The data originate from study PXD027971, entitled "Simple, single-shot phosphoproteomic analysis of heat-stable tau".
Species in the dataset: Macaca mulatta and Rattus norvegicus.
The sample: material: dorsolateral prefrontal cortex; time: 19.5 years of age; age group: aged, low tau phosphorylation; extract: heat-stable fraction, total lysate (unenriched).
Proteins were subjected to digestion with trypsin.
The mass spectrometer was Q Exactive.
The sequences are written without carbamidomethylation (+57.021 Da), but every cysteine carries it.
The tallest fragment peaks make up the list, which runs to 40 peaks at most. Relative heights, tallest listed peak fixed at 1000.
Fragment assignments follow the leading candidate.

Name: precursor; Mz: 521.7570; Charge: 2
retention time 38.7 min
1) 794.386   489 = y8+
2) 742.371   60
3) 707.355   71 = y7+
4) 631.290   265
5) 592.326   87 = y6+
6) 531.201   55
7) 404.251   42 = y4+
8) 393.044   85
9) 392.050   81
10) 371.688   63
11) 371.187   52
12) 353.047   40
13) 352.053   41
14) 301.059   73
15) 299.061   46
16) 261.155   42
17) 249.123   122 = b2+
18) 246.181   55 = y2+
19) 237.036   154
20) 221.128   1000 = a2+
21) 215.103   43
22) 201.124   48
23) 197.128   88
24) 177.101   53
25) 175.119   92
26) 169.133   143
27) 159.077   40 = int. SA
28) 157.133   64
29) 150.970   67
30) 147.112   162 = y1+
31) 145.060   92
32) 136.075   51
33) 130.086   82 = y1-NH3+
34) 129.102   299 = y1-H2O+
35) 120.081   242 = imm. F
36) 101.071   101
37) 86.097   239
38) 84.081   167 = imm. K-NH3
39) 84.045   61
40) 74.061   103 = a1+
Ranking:
1) TFSDSTSAVK | near certain, 99%
Mods: none | Share of listed intensity explained: 57% | Cleavages seen: 6 of 9 | Neutral mass: 1041.499 Da | Peptide ends: one end was not made by the enzyme